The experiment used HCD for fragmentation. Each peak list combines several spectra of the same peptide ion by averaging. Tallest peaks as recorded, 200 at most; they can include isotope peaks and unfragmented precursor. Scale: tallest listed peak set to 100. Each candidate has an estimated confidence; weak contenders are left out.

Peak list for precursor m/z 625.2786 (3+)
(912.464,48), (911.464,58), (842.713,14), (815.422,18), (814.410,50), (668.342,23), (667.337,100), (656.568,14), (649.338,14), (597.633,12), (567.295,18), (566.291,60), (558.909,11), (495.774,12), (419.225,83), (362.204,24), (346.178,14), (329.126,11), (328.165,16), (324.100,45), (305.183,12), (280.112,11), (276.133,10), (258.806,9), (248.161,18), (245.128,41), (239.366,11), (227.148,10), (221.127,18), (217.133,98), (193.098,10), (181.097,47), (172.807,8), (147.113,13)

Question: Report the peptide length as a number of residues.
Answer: The peptide is 17 residues long.

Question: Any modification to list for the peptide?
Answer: Yes, this peptide has carbamidomethylation on C2.

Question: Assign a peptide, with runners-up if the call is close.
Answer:
  YC[+57.0215]FQGSGYPFTFGGGTK: 0.99

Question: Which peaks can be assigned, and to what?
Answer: 147.113 y1, 248.161 y2, 305.183 y3, 362.204 y4, 419.225 y5, 566.291 y6, 667.337 y7, 814.410 y8, 911.464 y9, 324.100 b2, 217.133 internal-PF-CO, 245.128 internal-PF, 276.133 internal-FQ, 328.165 internal-PFT-H2O, 346.178 internal-PFT, 567.295 y6 13C, 668.342 y7 13C, 815.422 y8 13C, 912.464 y9 13C

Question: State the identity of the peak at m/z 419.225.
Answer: That peak, m/z 419.225, is y5: the last 5 residues (GGGTK), charge 1+.

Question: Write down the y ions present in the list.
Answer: y1, y2, y3, y4, y5, y6, y7, y8 and y9.

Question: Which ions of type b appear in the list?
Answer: b2.

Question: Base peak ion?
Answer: m/z 667.337 is y7: the last 7 residues (TFGGGTK), charge 1+.